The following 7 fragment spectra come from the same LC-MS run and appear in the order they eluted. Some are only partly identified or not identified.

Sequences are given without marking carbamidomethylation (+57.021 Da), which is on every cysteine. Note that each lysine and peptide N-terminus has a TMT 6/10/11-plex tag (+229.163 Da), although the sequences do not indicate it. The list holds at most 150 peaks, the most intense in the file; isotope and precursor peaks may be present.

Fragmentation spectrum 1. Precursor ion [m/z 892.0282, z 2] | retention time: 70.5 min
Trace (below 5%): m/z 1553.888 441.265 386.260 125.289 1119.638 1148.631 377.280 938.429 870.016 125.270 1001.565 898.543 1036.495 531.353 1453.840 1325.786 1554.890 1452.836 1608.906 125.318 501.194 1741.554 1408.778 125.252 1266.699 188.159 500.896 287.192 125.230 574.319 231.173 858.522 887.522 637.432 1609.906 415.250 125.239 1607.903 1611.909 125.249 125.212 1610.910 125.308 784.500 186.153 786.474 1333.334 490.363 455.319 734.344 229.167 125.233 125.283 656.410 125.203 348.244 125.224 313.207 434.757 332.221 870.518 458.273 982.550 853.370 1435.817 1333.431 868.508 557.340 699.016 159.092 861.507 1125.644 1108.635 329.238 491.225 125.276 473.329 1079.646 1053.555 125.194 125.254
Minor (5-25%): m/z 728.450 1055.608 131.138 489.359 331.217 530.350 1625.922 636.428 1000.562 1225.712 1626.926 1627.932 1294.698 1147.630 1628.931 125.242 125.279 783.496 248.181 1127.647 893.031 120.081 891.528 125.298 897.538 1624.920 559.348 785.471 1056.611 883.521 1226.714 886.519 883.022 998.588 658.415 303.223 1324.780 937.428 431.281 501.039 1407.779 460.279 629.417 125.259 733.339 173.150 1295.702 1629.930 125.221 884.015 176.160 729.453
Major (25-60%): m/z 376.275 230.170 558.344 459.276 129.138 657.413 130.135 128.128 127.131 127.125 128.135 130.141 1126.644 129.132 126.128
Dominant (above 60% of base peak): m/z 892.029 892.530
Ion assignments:
892.03: parent²⁺
892.53: parent²⁺ 13C
376.28: y1
230.17: intact tag
558.34: b3
459.28: b2
129.14: reporter ion
657.41: b4
130.14: reporter ion
128.13: reporter ion
127.13: reporter ion
127.13: reporter ion
128.14: reporter ion
130.14: reporter ion
1126.64: y8
129.13: reporter ion
126.13: reporter ion
728.45: b5
1055.61: y7
131.14: reporter ion
489.36: y2
331.22: b1
530.35: a3
636.43: y3
1000.56: b8
1225.71: y9
1294.70: b10
1147.63: b9
783.50: y4
1127.65: y8 13C
893.03: parent²⁺ 13C2
120.08: imm. F
897.54: y5
559.35: b3 13C
785.47: b6
1056.61: y7 13C
883.52: parent-H2O²⁺ 13C
1226.71: y9 13C
886.52: b7
883.02: parent-H2O²⁺
998.59: y6
658.42: b4 13C
303.22: a1
1324.78: y10
431.28: a2
1407.78: b11
460.28: b2 13C
629.42: a4
1295.70: b10 13C
884.02: parent-H2O²⁺ 13C2
729.45: b5 13C
441.27: b2-H2O
1119.64: a9
1148.63: b9 13C
377.28: y1 13C
1001.57: b8 13C
898.54: y5 13C
531.35: a3 13C
1453.84: y11 13C
1325.79: y10 13C
1452.84: y11
1408.78: b11 13C
1266.70: a10
231.17: intact tag 13C
858.52: a7
887.52: b7 13C
637.43: y3 13C
784.50: y4 13C
786.47: b6 13C
490.36: y2 13C
332.22: b1 13C
982.55: b8-H2O
1435.82: y11-NH3
868.51: b7-H2O
1108.64: y8-H2O
Candidate peptides:
1) TQVVAGTNFFIK, probability 0.99

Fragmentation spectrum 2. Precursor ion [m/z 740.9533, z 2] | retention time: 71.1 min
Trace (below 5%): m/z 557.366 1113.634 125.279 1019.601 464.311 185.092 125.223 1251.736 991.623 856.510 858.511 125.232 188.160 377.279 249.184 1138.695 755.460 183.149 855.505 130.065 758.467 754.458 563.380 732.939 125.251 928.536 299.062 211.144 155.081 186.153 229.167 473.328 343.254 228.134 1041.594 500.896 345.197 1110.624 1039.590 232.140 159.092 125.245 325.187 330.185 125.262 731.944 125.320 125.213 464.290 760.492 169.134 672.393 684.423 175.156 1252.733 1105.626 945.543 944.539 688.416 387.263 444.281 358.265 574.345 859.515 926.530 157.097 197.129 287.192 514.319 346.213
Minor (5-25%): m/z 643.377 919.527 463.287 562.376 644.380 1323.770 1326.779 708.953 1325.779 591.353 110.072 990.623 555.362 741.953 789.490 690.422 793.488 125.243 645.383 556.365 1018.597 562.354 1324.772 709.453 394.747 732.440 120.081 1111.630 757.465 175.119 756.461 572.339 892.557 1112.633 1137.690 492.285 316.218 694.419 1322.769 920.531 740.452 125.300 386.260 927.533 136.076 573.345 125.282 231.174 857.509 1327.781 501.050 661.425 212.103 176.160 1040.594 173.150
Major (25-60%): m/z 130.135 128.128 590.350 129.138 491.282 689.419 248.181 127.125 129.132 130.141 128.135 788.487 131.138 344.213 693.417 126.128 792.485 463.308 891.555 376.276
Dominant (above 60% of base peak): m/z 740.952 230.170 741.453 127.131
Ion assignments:
740.95: parent²⁺
230.17: intact tag
741.45: parent²⁺ 13C
127.13: reporter ion
130.14: reporter ion
128.13: reporter ion
590.35: b3
129.14: reporter ion
491.28: b2
689.42: b4
127.13: reporter ion
129.13: reporter ion
130.14: reporter ion
128.14: reporter ion
788.49: b5
131.14: reporter ion
344.21: b1
693.42: y4
126.13: reporter ion
792.49: y5
463.31: y2
891.56: y6
376.28: y1
919.53: b6
463.29: a2
562.38: y3
591.35: b3 13C
990.62: y7
741.95: parent²⁺ 13C2
789.49: b5 13C
690.42: b4 13C
793.49: y5 13C
1018.60: b7
562.35: a3
732.44: parent-NH3²⁺
120.08: imm. F
572.34: b3-H2O
892.56: y6 13C
1137.69: y8
492.29: b2 13C
316.22: a1
694.42: y4 13C
920.53: b6 13C
573.35: b3-H2O 13C
231.17: intact tag 13C
661.43: a4
1019.60: b7 13C
464.31: y2 13C
991.62: y7 13C
377.28: y1 13C
1138.70: y8 13C
563.38: y3 13C
732.94: parent-NH3²⁺ 13C
330.19: int VVM
731.94: parent-H2O²⁺
464.29: a2 13C
760.49: a5
672.39: b4-NH3
1105.63: b8
358.27: y1-H2O
574.35: b3-H2O 13C2
346.21: int FVV
Candidate peptides:
1) NFVVVMVSK, probability 0.99

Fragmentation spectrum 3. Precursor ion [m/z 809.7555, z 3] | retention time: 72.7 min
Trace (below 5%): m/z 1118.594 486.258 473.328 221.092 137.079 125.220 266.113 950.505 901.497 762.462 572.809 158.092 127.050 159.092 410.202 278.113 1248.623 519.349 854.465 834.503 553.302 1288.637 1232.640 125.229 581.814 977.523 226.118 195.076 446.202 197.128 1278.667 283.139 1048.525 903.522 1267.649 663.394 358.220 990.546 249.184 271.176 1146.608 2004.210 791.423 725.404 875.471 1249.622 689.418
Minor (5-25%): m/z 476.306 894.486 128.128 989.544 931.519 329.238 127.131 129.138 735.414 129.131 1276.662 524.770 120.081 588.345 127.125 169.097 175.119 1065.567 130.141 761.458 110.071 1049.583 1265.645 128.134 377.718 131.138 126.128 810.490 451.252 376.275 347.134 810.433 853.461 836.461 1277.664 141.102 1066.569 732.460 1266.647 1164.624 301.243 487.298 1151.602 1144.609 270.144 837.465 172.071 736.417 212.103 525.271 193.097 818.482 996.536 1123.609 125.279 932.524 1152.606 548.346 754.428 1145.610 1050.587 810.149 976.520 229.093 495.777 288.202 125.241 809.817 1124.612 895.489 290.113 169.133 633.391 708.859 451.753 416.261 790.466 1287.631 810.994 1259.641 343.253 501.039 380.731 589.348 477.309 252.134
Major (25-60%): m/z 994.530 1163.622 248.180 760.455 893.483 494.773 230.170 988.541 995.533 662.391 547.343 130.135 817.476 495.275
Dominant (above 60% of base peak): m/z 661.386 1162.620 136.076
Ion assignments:
661.39: b4
1162.62: y11
136.08: imm. Y
994.53: y9
1163.62: y11 13C
760.46: b5
893.48: y8
230.17: intact tag
988.54: b8
995.53: y9 13C
662.39: b4 13C
547.34: b3
130.14: reporter ion
817.48: b6
476.31: b2
894.49: y8 13C
128.13: reporter ion
989.54: b8 13C
931.52: b7
329.24: b1
127.13: reporter ion
129.14: reporter ion
735.41: y6
129.13: reporter ion
1276.66: y12
524.77: y10-NH3²⁺
120.08: imm. F
588.35: y5
127.13: reporter ion
169.10: int PA
175.12: y1
1065.57: y10
130.14: reporter ion
761.46: b5 13C
1265.65: b10
128.13: reporter ion
131.14: reporter ion
126.13: reporter ion
836.46: y7
1277.66: y12 13C
141.10: int PA-CO
1066.57: y10 13C
732.46: a5
1266.65: b10 13C
1164.62: y11 13C2
301.24: a1
487.30: y4
1151.60: b9
1144.61: y11-H2O
270.14: int PAT
837.47: y7 13C
172.07: int GN
736.42: y6 13C
212.10: int NP
525.27: y10-NH3²⁺ 13C
193.10: int GY-CO
818.48: b6 13C
996.54: y9 13C2
1123.61: a9
932.52: b7 13C
1152.61: b9 13C
548.35: b3 13C
1145.61: y11-H2O 13C
976.52: y9-H2O
229.09: int GNG
288.20: y2
1124.61: a9 13C
895.49: y8 13C2
633.39: a4
416.26: y3
1259.64: y12-NH3
589.35: y5 13C
477.31: b2 13C
252.13: int PAT-H2O
221.09: int GY
137.08: imm. Y 13C
762.46: b5 13C2
572.81: y11-H2O²⁺
158.09: y1-NH3
278.11: int YN
1248.62: b10-NH3
519.35: a3
581.81: y11²⁺
977.52: y9-H2O 13C
446.20: int YNPA
1278.67: y12 13C2
283.14: int NPA
903.52: a7
1267.65: b10 13C2
663.39: b4 13C2
990.55: b8 13C2
271.18: y2-NH3
1146.61: y11-H2O 13C2
875.47: y8-H2O
1249.62: b10-NH3 13C
Candidate peptides:
1) VFANVGNGYNPATGTFTAQIR, probability 0.99

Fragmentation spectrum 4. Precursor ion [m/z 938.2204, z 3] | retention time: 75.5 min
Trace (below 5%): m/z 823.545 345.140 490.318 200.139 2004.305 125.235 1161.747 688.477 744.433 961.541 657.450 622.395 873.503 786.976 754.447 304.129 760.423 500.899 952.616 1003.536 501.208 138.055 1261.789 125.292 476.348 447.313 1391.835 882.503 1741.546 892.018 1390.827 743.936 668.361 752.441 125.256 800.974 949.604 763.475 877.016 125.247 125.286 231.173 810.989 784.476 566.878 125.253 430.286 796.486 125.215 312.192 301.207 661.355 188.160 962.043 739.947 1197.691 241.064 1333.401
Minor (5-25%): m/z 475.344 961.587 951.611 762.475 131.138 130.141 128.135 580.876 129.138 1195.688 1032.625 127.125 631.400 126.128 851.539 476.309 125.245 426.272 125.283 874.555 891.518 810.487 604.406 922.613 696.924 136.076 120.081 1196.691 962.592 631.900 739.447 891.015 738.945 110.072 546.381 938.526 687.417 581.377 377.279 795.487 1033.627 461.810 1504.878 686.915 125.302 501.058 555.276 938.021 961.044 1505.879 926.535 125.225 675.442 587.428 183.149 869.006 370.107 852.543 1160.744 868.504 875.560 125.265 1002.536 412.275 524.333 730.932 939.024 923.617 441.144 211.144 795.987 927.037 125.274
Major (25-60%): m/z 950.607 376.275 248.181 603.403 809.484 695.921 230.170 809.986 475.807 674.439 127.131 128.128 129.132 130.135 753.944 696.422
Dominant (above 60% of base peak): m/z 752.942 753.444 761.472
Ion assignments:
752.94: b9²⁺
753.44: b9²⁺ 13C
761.47: y6
950.61: b4
376.28: y1
603.40: y4
809.48: b10²⁺
695.92: b8²⁺
230.17: intact tag
809.99: b10²⁺ 13C
475.81: b4²⁺
674.44: y5
127.13: reporter ion
128.13: reporter ion
129.13: reporter ion
130.14: reporter ion
753.94: b9²⁺ 13C2
696.42: b8²⁺ 13C
475.34: y2
961.59: y8
951.61: b4 13C
762.48: y6 13C
131.14: reporter ion
130.14: reporter ion
128.14: reporter ion
580.88: b6²⁺
129.14: reporter ion
1195.69: y10
1032.63: y9
127.13: reporter ion
631.40: b7²⁺
126.13: reporter ion
851.54: b3
476.31: b4²⁺ 13C
426.27: b3²⁺
874.56: y7
891.52: b11²⁺ 13C
810.49: b10²⁺ 13C2
604.41: y4 13C
922.61: a4
696.92: b8²⁺ 13C2
136.08: imm. Y
1196.69: y10 13C
962.59: y8 13C
631.90: b7²⁺ 13C
891.02: b11²⁺
546.38: y3
687.42: b8-H2O²⁺ 13C
581.38: b6²⁺ 13C
377.28: y1 13C
1033.63: y9 13C
1504.88: b9
686.92: b8-H2O²⁺
555.28: int PLTEN
961.04: b13-H2O²⁺
1505.88: b9 13C
926.54: b12²⁺
675.44: y5 13C
587.43: b1
183.15: int PL-CO
852.54: b3 13C
1160.74: b6
875.56: y7 13C
524.33: b5²⁺
923.62: a4 13C
211.14: int PL
927.04: b12²⁺ 13C
823.55: a3
345.14: int TEN
1161.75: b6 13C
688.48: b2
744.43: b9-H2O²⁺ 13C
961.54: b13-H2O²⁺ 13C
622.40: b7-H2O²⁺
754.45: b9²⁺ 13C3
952.62: b4 13C2
1261.79: b7
476.35: y2 13C
1391.84: b8 13C
882.50: b11-NH3²⁺
892.02: b11²⁺ 13C2
1390.83: b8
743.94: b9-H2O²⁺
668.36: int PLTENI
800.97: b10-NH3²⁺
763.48: y6 13C2
231.17: intact tag 13C
810.99: b10²⁺ 13C3
312.19: int PLT
962.04: b13-H2O²⁺ 13C2
1197.69: y10 13C2
Candidate peptides:
1) KTYVPLTENIYASISAGAVK, probability 0.99

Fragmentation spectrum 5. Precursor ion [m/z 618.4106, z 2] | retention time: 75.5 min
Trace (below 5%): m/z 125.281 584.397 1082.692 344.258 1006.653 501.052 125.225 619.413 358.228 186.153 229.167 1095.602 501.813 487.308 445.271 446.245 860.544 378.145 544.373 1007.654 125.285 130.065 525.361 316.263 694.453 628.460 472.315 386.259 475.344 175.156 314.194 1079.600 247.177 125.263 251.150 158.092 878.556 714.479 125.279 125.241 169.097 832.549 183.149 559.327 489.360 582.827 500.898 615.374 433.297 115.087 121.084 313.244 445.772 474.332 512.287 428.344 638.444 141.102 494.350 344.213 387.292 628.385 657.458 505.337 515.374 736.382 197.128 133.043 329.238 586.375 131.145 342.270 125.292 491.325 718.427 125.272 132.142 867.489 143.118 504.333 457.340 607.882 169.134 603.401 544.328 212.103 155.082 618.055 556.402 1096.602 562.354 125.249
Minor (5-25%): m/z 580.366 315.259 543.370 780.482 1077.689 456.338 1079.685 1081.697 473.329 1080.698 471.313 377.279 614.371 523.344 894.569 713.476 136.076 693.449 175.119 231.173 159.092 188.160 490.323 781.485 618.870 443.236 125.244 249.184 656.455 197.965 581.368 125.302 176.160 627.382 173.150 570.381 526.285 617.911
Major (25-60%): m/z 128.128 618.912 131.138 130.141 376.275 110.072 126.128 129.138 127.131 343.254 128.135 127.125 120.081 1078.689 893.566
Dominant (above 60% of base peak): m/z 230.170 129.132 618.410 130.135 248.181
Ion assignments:
230.17: intact tag
129.13: reporter ion
618.41: parent²⁺
130.14: reporter ion
128.13: reporter ion
618.91: parent²⁺ 13C
131.14: reporter ion
130.14: reporter ion
376.28: y1
126.13: reporter ion
129.14: reporter ion
127.13: reporter ion
343.25: b1
128.14: reporter ion
127.13: reporter ion
120.08: imm. F
893.57: y6
580.37: y3
315.26: a1
543.37: b3
780.48: y5
456.34: b2
377.28: y1 13C
523.34: y2
894.57: y6 13C
713.48: b5
693.45: y4
231.17: intact tag 13C
781.49: y5 13C
656.46: b4
581.37: y3 13C
344.26: b1 13C
619.41: parent²⁺ 13C2
860.54: b6
544.37: b3 13C
525.36: b3-H2O
316.26: a1 13C
694.45: y4 13C
628.46: a4
714.48: b5 13C
832.55: a6
121.08: imm. F 13C
428.34: a2
638.44: b4-H2O
657.46: b4 13C
505.34: y2-H2O
515.37: a3
131.15: reporter ion
132.14: reporter ion 13C
457.34: b2 13C
562.35: y3-H2O
Candidate peptides:
1) LLSLGFK, probability 0.50
2) IISIGFK, probability 0.50

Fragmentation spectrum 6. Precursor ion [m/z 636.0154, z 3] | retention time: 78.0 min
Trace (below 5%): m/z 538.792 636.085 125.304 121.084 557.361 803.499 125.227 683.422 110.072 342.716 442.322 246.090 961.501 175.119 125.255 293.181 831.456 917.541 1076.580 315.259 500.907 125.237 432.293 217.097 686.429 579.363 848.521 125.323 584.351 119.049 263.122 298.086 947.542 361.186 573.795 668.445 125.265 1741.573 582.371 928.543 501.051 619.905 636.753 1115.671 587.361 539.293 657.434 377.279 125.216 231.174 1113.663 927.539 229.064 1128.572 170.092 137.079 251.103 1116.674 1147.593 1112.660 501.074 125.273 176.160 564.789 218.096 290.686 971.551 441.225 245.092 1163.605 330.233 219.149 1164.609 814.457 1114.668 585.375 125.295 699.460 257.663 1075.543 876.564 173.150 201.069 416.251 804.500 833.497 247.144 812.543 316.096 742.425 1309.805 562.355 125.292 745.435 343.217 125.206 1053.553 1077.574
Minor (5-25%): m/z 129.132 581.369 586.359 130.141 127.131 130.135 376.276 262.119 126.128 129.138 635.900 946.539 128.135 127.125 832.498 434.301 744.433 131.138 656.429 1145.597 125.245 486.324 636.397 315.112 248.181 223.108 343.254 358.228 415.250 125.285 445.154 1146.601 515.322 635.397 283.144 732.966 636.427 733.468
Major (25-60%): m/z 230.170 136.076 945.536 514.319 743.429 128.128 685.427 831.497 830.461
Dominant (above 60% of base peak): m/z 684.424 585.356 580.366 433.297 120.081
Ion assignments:
684.42: b5
585.36: b4
580.37: y3
433.30: y2
120.08: imm. F
230.17: intact tag
136.08: imm. Y
945.54: b7
514.32: b3
743.43: y4
128.13: reporter ion
685.43: b5 13C
831.50: b6
830.46: y5
129.13: reporter ion
581.37: y3 13C
586.36: b4 13C
130.14: reporter ion
127.13: reporter ion
130.14: reporter ion
376.28: y1
262.12: int FN
126.13: reporter ion
129.14: reporter ion
946.54: b7 13C
128.14: reporter ion
127.13: reporter ion
832.50: b6 13C
434.30: y2 13C
744.43: y4 13C
131.14: reporter ion
656.43: a5
1145.60: b9-H2O
486.32: a3
223.11: int SY-CO
358.23: b1
415.25: b2
1146.60: b9-H2O 13C
515.32: b3 13C
121.08: imm. F 13C
557.36: a4
803.50: a6
246.09: int NM
961.50: y6
917.54: a7
1076.58: b8
686.43: b5 13C2
263.12: int FN 13C
947.54: b7 13C2
361.19: int VFN
582.37: y3 13C2
587.36: b4 13C2
657.43: a5 13C
377.28: y1 13C
231.17: intact tag 13C
137.08: imm. Y 13C
251.10: int SY
218.10: int NM-CO
290.69: y3²⁺
1163.61: b9
330.23: a1
219.15: int VF-CO
1164.61: b9 13C
1075.54: y7
416.25: b2 13C
804.50: a6 13C
833.50: b6 13C2
247.14: int VF
562.36: y3-H2O
745.44: y4 13C2
1077.57: b8 13C
Candidate peptides:
1) QGVAVFNMSYFGK, probability 0.99

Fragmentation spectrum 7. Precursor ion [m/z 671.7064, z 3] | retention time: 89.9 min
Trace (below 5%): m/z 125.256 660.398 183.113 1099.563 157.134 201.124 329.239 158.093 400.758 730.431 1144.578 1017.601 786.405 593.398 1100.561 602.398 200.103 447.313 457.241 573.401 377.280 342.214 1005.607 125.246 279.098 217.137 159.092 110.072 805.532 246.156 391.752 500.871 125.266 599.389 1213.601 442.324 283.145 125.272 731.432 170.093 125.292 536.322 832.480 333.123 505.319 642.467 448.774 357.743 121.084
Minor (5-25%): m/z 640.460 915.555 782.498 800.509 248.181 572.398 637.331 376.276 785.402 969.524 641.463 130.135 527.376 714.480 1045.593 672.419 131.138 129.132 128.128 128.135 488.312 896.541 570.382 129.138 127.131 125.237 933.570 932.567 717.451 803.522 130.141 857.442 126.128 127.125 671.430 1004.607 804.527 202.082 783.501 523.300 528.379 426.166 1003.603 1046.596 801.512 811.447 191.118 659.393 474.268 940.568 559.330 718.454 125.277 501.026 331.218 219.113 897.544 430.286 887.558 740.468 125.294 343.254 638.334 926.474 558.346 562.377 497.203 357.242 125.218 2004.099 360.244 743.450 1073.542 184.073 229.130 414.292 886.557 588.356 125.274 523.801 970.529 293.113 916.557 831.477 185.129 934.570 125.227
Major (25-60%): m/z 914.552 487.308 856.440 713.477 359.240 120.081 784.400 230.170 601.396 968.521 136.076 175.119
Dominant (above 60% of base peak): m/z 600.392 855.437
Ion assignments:
600.39: b4
855.44: y7
914.55: b7
487.31: b3
856.44: y7 13C
713.48: b5
359.24: y3
120.08: imm. F
784.40: y6
230.17: intact tag
601.40: b4 13C
968.52: y8
136.08: imm. Y
175.12: y1
915.56: b7 13C
782.50: b6-H2O
800.51: b6
572.40: a4
637.33: y5
785.40: y6 13C
969.52: y8 13C
130.14: reporter ion
714.48: b5 13C
1045.59: b8
131.14: reporter ion
129.13: reporter ion
128.13: reporter ion
128.14: reporter ion
488.31: b3 13C
896.54: b7-H2O
129.14: reporter ion
127.13: reporter ion
130.14: reporter ion
857.44: y7 13C2
126.13: reporter ion
127.13: reporter ion
202.08: int SN
783.50: b6-H2O 13C
426.17: int FYD
1046.60: b8 13C
801.51: b6 13C
191.12: int AF-CO
474.27: y4
331.22: b1
219.11: int AF
897.54: b7-H2O 13C
430.29: b2
638.33: y5 13C
497.20: int AFYD
360.24: y3 13C
184.07: int SN-H2O
229.13: y2-NH3
886.56: a7
970.53: y8 13C2
916.56: b7 13C2
185.13: int IA
183.11: int LS-H2O
1099.56: y9
157.13: int IA-CO
201.12: int LS
158.09: y1-NH3
1017.60: a8
786.41: y6 13C2
1100.56: y9 13C
602.40: b4 13C2
457.24: y4-NH3
573.40: a4 13C
342.21: y3-NH3
279.10: int YD
246.16: y2
1213.60: y10
333.12: int SNM
121.08: imm. F 13C
Candidate peptides:
1) TVGILSNMIAFYDLAR, probability 0.99

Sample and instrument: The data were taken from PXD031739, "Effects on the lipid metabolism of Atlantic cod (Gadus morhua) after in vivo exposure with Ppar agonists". The sample under study is from Gadus morhua. Sample conditions: material: liver. Proteins were digested with trypsin. Which instrument and fragmentation? Q Exactive and HCD.